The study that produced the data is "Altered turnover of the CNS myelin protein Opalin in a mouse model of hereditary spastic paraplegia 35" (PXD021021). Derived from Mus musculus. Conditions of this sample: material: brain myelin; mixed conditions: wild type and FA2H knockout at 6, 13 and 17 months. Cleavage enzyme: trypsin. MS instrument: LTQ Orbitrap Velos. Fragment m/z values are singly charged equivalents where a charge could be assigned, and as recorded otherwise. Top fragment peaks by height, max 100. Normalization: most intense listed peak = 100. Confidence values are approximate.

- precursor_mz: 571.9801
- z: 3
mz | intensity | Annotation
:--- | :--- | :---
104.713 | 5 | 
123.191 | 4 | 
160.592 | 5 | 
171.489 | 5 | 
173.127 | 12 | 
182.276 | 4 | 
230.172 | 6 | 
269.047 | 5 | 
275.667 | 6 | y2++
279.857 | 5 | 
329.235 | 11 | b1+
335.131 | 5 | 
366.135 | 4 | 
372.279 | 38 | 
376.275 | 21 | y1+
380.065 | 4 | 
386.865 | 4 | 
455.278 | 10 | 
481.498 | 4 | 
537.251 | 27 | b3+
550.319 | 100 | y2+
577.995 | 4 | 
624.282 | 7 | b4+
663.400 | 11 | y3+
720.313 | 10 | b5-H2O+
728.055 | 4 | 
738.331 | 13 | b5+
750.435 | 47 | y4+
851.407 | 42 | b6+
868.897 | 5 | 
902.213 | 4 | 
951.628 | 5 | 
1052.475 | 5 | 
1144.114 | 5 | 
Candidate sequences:
  [TMT6plex]-VC[Trioxidation]GSNLLSIC[Propionamide]K[TMT6plex]	90%
Modified residues: a TMT 6/10/11-plex tag on the N-terminus, trioxidation on C2, propionamide on C10 and a TMT 6/10/11-plex tag on K11; Intensity explained: 66%; Protein match: Myelin proteolipid protein (Plp1, P60202); Position in protein: 219-229; Taxon: Mus musculus; Neutral mass: 1712.918 Da; Order not shown by the fragments: C2-G3